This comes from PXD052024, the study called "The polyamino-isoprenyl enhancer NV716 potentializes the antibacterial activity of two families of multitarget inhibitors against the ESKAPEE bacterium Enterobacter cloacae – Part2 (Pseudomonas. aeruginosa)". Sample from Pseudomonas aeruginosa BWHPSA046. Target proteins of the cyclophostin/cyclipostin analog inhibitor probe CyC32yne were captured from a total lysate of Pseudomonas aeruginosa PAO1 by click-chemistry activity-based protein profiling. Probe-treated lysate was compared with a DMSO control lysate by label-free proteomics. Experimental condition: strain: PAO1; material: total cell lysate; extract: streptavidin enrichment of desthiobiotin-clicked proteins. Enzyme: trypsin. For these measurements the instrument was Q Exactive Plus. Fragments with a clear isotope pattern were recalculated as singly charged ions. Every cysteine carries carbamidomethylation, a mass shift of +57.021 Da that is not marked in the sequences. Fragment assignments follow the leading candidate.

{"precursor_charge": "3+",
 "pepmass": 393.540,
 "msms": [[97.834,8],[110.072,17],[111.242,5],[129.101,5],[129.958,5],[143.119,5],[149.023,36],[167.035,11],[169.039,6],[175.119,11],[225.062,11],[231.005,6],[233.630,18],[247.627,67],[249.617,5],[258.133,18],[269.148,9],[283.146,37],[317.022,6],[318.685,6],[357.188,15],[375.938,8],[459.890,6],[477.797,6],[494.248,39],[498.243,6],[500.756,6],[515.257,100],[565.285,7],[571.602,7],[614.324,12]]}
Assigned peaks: 175.12: y1, 515.26: y4, 258.13: y4++, 614.32: y5, 357.19: b3, 494.25: b4, 247.63: b4++, 565.29: b5, 283.15: b5++, 249.62: y4-NH3++, 110.07: immonium H
Plausible peptides:
#1 RAEHAVPQDR - 0.99
Chemical formula: C48H79N19O16
Monoisotopic mass: 1177.5952 Da
Backbone bonds with an ion: 5 of 9
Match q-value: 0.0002
Protein's organism: Pseudomonas aeruginosa
Residues whose order the peaks leave open: R1-E3, P7-D9